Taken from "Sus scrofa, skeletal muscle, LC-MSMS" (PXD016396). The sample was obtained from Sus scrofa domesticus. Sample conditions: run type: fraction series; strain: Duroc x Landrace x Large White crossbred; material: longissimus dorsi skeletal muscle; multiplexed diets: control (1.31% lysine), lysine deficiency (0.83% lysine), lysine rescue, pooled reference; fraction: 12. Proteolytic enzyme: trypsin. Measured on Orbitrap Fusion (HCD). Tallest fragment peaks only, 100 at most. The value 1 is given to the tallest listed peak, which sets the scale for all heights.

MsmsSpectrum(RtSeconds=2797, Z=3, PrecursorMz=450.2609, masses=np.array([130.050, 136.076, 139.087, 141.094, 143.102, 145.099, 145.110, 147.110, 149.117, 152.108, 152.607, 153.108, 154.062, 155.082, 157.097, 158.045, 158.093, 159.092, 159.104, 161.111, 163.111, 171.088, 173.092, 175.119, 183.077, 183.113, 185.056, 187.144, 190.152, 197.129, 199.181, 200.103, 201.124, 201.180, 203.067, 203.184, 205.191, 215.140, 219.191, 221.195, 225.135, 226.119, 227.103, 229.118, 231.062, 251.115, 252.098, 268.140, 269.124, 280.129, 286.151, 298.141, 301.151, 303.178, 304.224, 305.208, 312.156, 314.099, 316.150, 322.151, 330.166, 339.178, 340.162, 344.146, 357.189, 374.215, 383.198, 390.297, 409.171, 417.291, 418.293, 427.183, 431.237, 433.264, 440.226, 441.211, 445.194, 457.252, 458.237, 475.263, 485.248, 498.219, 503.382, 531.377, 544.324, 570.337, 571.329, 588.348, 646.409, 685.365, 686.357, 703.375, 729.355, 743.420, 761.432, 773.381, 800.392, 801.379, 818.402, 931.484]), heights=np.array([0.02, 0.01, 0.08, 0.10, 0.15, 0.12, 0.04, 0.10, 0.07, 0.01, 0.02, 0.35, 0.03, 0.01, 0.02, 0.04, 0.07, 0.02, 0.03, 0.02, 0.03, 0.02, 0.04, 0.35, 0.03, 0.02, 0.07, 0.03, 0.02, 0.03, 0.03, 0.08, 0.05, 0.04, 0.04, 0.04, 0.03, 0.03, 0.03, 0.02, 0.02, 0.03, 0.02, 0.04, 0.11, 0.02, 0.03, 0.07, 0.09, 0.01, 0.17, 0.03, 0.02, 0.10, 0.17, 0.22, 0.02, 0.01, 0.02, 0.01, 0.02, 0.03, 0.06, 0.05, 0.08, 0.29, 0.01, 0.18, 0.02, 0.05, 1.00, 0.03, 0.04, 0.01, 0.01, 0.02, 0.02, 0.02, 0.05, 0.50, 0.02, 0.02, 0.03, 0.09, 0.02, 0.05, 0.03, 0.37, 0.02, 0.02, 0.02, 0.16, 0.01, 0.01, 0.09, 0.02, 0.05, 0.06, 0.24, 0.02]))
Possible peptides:
1) (itraq8)-LIN(deam)DLTAQR | 99%
Molecular formula: C51[13C]7H101N16[15N]O19 | Calculated monoisotopic mass: 1347.7665 Da | Error: -4.2 ppm | Share of listed intensity explained: 46% | Precursor neutral mass: 1347.761 Da
Annotated peaks: 475.263: y4, 588.348: y5, 175.119: y1, 374.215: y3, 818.402: y7, 286.151: y2-NH3, 703.375: y6, 231.062: int. N(deam)D, 303.178: y2, 531.377: b2, 761.432: b4, 200.103: int. AQ, 357.189: y3-NH3, 158.093: y1-NH3, 801.379: y7-NH3, 458.237: y4-NH3, 344.146: int. IN(deam)D, 201.124: int. IN(deam)-CO, 570.337: y5-H2O, 800.392: y7-H2O, 173.092: int. TA, 203.067: int. N(deam)D-CO, 229.118: int. IN(deam), 215.140: int. LT, 503.382: a2, 187.144: int. LT-CO, 197.129: int. LT-H2O, 457.252: y4-H2O, 685.365: y6-H2O, 646.409: b3, 445.194: int. N(deam)DLT, 312.156: int. DLT-H2O, 301.151: int. TAQ, 330.166: int. DLT, 931.484: y8, 155.082: int. TA-H2O, 743.420: b4-H2O